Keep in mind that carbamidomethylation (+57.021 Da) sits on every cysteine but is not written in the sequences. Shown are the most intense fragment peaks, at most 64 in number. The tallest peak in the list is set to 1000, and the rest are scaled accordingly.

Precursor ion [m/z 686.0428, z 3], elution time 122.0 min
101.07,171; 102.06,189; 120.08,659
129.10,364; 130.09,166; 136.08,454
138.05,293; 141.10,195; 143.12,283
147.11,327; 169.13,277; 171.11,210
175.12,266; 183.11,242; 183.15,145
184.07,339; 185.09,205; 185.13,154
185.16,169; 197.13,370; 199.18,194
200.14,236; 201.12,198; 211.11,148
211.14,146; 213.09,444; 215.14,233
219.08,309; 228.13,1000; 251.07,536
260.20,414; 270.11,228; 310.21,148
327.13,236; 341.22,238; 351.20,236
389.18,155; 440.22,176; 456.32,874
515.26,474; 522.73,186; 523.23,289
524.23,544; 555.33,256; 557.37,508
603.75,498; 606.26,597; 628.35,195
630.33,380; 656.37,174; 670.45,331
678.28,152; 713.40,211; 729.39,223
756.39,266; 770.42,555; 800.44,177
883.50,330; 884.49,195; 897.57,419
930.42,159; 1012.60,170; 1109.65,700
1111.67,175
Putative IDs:
#1 INIAM(ox)AVAM(ox)PDGGLITPVLK: 99%
Mods: oxidation on M5 and oxidation on M9
Monoisotopic mass: 2055.1108 Da
Precursor mass error: -2.1 ppm
Backbone bonds with an ion: 13 of 19
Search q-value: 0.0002
Protein's organism: Chlorella vulgaris
Peaks accounted for: y1 at 147.11; y2 at 260.20; y4 at 456.32; y5 at 557.37; y6 at 670.45; y9 at 897.57; y10 at 1012.60; y11 at 1109.65; y11^2 at 555.33; b2 at 228.13; b3 at 341.22; b6 at 630.33; b7 at 729.39; b8 at 800.44; y1-H2O at 129.10; y1-NH3 at 130.09; b2-NH3 at 211.11; a2 at 200.14; internal-PDG at 270.11; internal-PVL at 310.21; internal-PDGG at 327.13; internal-AM(ox)AV at 389.18

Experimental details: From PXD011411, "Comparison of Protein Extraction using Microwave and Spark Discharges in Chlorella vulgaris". Sample from Chlorella vulgaris. Sample details: material: whole cells; treatment: spark discharge; extract: pellet; time: directly processed. Digestion: trypsin. Acquisition: HCD on Q Exactive.